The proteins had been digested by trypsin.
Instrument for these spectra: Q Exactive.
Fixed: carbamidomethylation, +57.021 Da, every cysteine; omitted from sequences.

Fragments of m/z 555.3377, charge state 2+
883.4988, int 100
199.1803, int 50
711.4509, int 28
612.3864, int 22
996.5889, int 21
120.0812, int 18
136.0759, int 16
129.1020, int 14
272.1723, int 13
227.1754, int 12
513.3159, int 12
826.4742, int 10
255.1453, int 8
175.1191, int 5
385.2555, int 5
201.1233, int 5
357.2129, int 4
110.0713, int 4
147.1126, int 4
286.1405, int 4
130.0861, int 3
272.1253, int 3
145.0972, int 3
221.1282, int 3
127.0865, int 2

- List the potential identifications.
  ILGDVVQIPR
Est. probability: 0.99
Alternatives: none found

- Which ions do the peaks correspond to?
  y1 175.12
a2 199.18
b2 227.18
y2-NH3 255.15
internal GDV 272.13
y2 272.17
internal LGD 286.14
y3 385.26
y4 513.32
y5 612.39
y6 711.45
y7 826.47
y8 883.50
y9 996.59

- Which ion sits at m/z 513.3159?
  m/z: 513.3159 | Ion: y4 | Description: the last 4 residues (QIPR), charge 1+

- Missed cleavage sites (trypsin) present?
  None.

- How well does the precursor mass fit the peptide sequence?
  The mass error is +0.4 ppm, as the calculated m/z is 555.3375.

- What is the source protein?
  Wound-induced proteinase inhibitor 1 (LOC101247557, A0A3Q7I868), residues 100 to 109.